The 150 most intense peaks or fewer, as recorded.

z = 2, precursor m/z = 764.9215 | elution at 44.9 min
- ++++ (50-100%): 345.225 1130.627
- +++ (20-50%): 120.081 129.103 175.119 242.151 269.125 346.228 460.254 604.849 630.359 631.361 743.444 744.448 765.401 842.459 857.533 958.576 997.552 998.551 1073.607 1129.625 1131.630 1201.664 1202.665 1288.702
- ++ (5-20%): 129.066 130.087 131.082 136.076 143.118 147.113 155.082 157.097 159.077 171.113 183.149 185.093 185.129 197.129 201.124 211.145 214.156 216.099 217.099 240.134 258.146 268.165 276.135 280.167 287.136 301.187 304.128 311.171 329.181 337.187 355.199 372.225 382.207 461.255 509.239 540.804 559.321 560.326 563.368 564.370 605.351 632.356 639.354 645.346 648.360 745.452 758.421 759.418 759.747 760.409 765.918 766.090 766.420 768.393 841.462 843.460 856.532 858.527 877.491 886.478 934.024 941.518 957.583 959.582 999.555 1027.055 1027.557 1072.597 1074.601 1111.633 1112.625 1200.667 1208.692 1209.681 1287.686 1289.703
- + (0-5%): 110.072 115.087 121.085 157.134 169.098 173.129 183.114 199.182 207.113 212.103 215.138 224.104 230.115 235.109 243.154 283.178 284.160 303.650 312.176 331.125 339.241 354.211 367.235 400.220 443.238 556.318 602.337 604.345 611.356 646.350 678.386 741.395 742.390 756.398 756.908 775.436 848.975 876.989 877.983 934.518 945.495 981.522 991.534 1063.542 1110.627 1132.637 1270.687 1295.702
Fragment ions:
- y(1) +R, 175.119
- y(3) +GL, 345.225
- y(4) +D, 460.254
- y(5) +V, 559.321
- y(6) +A, 630.359
- y(7) +I, 743.444
- y(8) +L, 856.532
- y(9) +T, 957.583
- y(10) +D, 1072.597
- y(11) +G, 1129.625
- y(12) +A, 1200.667
- y(13) +S, 1287.686
- b(2) +AG, 129.066
- b(3) +L, 242.151
- b(4) +S, 329.181
- b(5) +A, 400.220
- b(4)-H2O, 311.171
- b(5)-H2O, 382.207
- b(9)-H2O, 768.393
- a(3), 214.156
- a(4), 301.187
- a(5), 372.225
- SAG internal, 216.099
- GLS-H2O internal, 240.134
- GLS internal, 258.146
- SAGD internal, 331.125
- b(3) iso1, 243.154
- b(4)-H2O iso1, 312.176
- y(3) iso1, 346.228
- y(4) iso1, 461.255
- y(6) iso1, 631.361
- y(7) iso1, 744.448
- y(7) iso2, 745.452
Best hit: AGLSAGDTLIAVDGLR
Confidence: 0.99
Intensity explained: 31% | Bonds covered: 13 of 15 | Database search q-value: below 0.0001 | Order taken from the database: A1-G2, G14-L15

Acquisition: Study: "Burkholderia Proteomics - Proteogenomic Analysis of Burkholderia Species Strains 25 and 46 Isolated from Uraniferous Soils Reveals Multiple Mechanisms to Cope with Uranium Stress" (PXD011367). Organism(s): Burkholderia sp. H5.7(2011). Experimental condition: strain: SRS-46; genome: SAMN08567954; material: cells; treatment: untreated (no uranium); dose: 0 µM uranium; time: 1 day; medium: 4 M medium with 0.04% yeast extract. enzyme=trypsin. These spectra were measured on Q Exactive.